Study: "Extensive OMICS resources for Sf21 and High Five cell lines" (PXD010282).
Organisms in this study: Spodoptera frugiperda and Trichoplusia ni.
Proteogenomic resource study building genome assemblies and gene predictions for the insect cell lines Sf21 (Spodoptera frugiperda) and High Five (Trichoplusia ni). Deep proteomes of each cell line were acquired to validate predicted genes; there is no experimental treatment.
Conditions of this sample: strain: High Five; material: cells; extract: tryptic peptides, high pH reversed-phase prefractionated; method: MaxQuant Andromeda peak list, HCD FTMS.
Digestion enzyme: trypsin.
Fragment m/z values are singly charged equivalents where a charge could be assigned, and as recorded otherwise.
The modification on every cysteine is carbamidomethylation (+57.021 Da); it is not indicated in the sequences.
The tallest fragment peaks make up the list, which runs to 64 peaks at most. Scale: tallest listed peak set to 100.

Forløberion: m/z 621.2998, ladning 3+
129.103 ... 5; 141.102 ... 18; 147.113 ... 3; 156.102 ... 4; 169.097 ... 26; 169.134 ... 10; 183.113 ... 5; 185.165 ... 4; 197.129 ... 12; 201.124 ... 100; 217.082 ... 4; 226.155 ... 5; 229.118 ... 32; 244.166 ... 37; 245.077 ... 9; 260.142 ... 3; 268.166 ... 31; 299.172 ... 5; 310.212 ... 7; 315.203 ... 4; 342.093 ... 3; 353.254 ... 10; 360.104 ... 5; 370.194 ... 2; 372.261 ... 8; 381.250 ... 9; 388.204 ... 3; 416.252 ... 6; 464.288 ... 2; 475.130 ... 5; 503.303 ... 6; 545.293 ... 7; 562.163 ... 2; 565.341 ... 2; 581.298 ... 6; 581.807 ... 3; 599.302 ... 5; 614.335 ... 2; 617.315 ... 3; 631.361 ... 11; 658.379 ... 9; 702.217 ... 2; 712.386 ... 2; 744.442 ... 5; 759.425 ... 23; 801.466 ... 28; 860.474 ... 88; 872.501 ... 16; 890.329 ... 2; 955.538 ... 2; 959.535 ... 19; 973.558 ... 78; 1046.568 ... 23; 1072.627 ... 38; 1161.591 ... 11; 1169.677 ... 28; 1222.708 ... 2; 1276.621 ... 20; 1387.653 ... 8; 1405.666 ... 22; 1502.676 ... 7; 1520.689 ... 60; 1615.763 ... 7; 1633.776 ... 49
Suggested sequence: DIIDEDDSSAGLQMKPK
Reliability: 95%
Modified residues: none | Monoisotopic mass: 1860.8775 Da | Mass error: +0.0 ppm | Bonds covered: 15 of 16 | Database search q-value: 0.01 | Organism: Trichoplusia ni | Residues whose order the peaks leave open: D1-I2
Fragment assignments: 147.113: y1 +K, 244.166: y2 +P, 372.261: y3 +K, 503.303: y4 +M, 631.361: y5 +Q, 744.442: y6 +L, 801.466: y7 +G, 872.501: y8 +A, 959.535: y9 +S, 1046.568: y10 +S, 1161.591: y11 +D, 581.298: y11++, 1276.621: y12 +D, 1405.666: y13 +E, 1520.689: y14 +D, 1633.776: y15 +I, 229.118: b2 +DI, 129.103: y1-H2O, 226.155: y2-H2O, 614.335: y5-NH3, 1387.653: y13-H2O, 1502.676: y14-H2O, 1615.763: y15-H2O, 201.124: a2, 217.082: int DE-CO, 245.077: int DE, 260.142: int MK, 299.172: int GLQ, 342.093: int DED-H2O, 360.104: int DED, 388.204: int QMK, 475.130: int DEDD